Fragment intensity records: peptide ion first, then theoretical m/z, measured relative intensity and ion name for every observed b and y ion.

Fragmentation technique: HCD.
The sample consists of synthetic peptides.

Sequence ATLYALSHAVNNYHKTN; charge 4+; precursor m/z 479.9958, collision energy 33
133.061		0.41 (y1)
173.092		0.68 (b2)
234.108		0.16 (y2)
250.135		0.07 (y4^2+)
331.666		0.08 (y5^2+)
362.203		0.56 (y3)
388.688		0.05 (y6^2+)
399.863		0.12 (y10^3+)
428.874		0.24 (y11^3+)
445.709		0.08 (y7^2+)
466.569		0.17 (y12^3+)
490.248		0.50 (y13^3+)
495.244		0.05 (y8^2+)
499.262		0.52 (y4)
530.762		0.20 (y9^2+)
544.602		0.50 (y14^3+)
582.297		0.07 (y15^3+)
599.292		0.58 (y10^2+)
642.808		0.80 (y11^2+)
662.326		0.18 (y5)
699.350		0.61 (y12^2+)
734.868		1.00 (y13^2+)
776.369		0.12 (y6)
816.400		0.58 (y14^2+)
890.411		0.26 (y7)
989.480		0.20 (y8)
1060.517		0.23 (y9)
1284.608		0.03 (y11)

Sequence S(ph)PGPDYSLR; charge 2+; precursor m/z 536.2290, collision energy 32
175.119		0.08 (y1)
265.058		0.07 (b2)
288.203		0.01 (y2)
322.080		0.03 (b3)
375.235		0.07 (y3)
375.693		0.49 (y6^2+)
404.203		0.02 (y7^2+)
452.730		0.13 (y8^2+)
538.298		0.31 (y4)
653.325		0.21 (y5)
750.378		1.00 (y6)
807.400		0.25 (y7)
904.452		0.02 (y8)

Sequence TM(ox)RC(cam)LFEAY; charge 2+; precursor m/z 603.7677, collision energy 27
182.081		0.82 (y1)
249.090		0.03 (b2)
253.118		0.68 (y2)
283.115		0.01 (b4^2+)
339.657		0.08 (b5^2+)
382.161		0.05 (y3)
405.191		0.05 (b3)
413.191		0.19 (b6^2+)
477.712		0.57 (b7^2+)
513.231		0.34 (b8^2+)
529.229		0.04 (y4)
565.222		0.06 (b4)
678.306		0.40 (b5)
825.375		0.53 (b6)
954.417		1.00 (b7)
958.445		0.10 (y7)
1025.454		0.54 (b8)

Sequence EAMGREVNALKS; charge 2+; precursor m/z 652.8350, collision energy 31
201.087		0.04 (b2)
234.145		0.45 (y2)
347.229		0.05 (y3)
418.266		0.03 (y4)
444.206		0.13 (b8^2+)
479.724		0.18 (b9^2+)
532.309		0.03 (y5)
536.266		0.01 (b10^2+)
552.795		0.01 (y10^2+)
588.314		0.03 (y11^2+)
600.314		0.03 (b11^2+)
674.293		0.03 (b6)
773.361		0.05 (b7)
887.404		0.10 (b8)
958.441		0.45 (b9)
973.543		0.03 (y9)
1071.525		1.00 (b10)
1104.583		0.03 (y10)

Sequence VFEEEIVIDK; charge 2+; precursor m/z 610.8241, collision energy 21
147.113		0.03 (y1)
247.144		0.59 (b2)
262.140		0.11 (y2)
375.224		0.12 (y3)
376.187		0.13 (b3)
474.292		0.11 (y4)
487.756		0.06 (y8^2+)
505.229		0.05 (b4)
561.290		0.22 (y9^2+)
587.376		0.07 (y5)
634.272		0.05 (b5)
716.419		0.11 (y6)
747.356		0.06 (b6)
845.461		0.28 (y7)
959.508		0.04 (b8)
974.504		1.00 (y8)
1074.535		0.01 (b9)
1121.573		0.16 (y9)

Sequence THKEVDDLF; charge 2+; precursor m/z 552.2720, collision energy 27
166.086		0.77 (y1)
239.114		0.32 (b2)
279.170		0.21 (y2)
355.677		0.11 (b6^2+)
367.209		0.06 (b3)
413.190		0.88 (b7^2+)
469.733		1.00 (b8^2+)
496.251		0.09 (b4)
501.748		0.12 (y8^2+)
595.320		0.15 (b5)
710.347		0.39 (b6)
825.374		0.68 (b7)
865.430		0.26 (y7)
938.458		0.58 (b8)

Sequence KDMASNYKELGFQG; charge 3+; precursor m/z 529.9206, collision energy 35
204.098		0.80 (y2)
244.129		1.00 (b2)
351.166		0.04 (y3)
375.170		0.44 (b3)
446.207		0.68 (b4)
469.724		0.08 (b8^2+)
533.239		0.36 (b5)
534.245		0.60 (b9^2+)
571.777		0.04 (y10^2+)
590.787		0.24 (b10^2+)
619.298		0.88 (b11^2+)
647.282		0.28 (b6)
692.832		0.24 (b12^2+)
778.409		0.04 (y7)
810.345		0.60 (b7)
938.440		0.16 (b8)
1067.483		0.08 (b9)
1142.548		0.08 (y10)